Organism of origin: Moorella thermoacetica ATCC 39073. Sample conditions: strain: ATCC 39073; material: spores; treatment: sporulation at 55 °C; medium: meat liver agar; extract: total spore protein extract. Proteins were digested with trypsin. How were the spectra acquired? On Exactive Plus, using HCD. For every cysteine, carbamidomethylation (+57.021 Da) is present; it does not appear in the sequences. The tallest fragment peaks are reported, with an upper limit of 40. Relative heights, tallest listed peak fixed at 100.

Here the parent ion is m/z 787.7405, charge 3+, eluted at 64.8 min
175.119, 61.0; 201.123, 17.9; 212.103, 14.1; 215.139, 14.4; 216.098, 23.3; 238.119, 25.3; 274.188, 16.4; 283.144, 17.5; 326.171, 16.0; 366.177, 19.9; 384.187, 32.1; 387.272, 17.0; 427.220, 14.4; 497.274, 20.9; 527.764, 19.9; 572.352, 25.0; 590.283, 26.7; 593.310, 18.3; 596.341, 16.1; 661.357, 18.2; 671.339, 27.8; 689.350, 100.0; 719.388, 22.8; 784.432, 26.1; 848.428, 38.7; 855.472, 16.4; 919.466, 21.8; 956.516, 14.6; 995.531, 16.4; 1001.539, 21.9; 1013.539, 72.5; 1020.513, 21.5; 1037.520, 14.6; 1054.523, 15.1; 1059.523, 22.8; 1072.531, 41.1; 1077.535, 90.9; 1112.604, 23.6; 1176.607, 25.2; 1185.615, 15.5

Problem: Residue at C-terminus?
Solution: R, that is, arginine.

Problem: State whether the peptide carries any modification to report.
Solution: Reportable modification: yes; oxidation on M17.

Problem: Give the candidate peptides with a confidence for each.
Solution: {"TPDLYVPGTQLVGTAEM(+15.99)GQLVR": "almost certain, 99%"}

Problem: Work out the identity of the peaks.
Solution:
175.12  y(1)
274.19  y(2)
387.27  y(3)
572.35  y(5)
719.39  y(6)
848.43  y(7)
919.47  y(8)
1020.51  y(9)
1077.54  y(10)
1176.61  y(11)
427.22  b(4)
590.28  b(5)
689.35  b(6)
1072.53  b(10)
1185.62  b(11)
784.43  y(7)-64
855.47  y(8)-64
956.52  y(9)-64
1013.54  y(10)-64
1059.52  y(10)-18
1112.60  y(11)-64
671.34  b(6)-18
1054.52  b(10)-18
661.36  a(6)
326.17  int. PDL
384.19  int. PGTQ
497.27  int. PGTQL
596.34  int. PGTQLV

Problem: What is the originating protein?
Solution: 3-isopropylmalate dehydrogenase (leuB, Q2RGA0), residues 330 to 351; the same sequence is also encoded elsewhere (other genes: 1).

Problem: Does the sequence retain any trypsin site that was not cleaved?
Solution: Zero missed sites.